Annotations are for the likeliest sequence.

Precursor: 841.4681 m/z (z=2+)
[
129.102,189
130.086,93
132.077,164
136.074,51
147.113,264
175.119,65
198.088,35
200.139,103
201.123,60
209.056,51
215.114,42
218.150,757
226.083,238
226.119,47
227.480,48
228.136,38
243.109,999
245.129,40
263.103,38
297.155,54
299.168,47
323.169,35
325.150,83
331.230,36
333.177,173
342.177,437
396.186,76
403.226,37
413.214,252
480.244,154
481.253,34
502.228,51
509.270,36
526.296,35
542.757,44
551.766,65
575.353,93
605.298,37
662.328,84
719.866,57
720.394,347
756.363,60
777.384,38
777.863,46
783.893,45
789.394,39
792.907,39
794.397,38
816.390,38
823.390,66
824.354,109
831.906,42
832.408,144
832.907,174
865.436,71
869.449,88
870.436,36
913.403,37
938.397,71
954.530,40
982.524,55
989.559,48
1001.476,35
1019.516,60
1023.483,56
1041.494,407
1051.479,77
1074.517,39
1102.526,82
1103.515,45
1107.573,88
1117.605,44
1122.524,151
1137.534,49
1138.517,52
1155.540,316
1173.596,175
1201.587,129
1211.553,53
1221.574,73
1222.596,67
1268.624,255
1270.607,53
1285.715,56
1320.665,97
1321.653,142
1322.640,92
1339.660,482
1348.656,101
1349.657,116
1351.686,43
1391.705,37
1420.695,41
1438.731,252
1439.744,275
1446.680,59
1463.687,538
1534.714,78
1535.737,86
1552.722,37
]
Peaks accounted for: 129.102 (y1-H2O); 130.086 (y1-NH3); 147.113 (y1); 200.139 (y2-H2O); 201.123 (y2-NH3); 218.150 (y2); 226.119 (b2-NH3); 323.169 (b3-NH3); 331.230 (y3); 575.353 (y5); 720.394 (y14²⁺); 989.559 (y9); 1019.516 (b10-NH3); 1107.573 (b11); 1117.605 (y10); 1285.715 (y12); 1351.686 (b13)
Candidate: KNPGPAQETLAPFIAK [99%]
Modified residues: none | Monoisotopic mass: 1680.9199 Da | Mass error: +1.0 ppm | Intensity explained: 20% | Bonds covered: 8 of 15 | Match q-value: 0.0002 | Taxon: Bos taurus | Order taken from the database: K1-N2, P3-G4, P5-A6, E8-A11, P12-F13

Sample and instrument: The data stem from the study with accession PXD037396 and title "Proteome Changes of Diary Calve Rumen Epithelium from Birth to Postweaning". Source species: Bos taurus. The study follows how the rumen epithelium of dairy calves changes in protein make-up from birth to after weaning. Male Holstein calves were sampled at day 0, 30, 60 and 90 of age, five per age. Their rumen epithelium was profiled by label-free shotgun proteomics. Conditions of this sample: strain: Holstein; material: rumen epithelium. The protein sample was treated with trypsin for digestion. MS instrument: Q Exactive HF | fragmentation: HCD.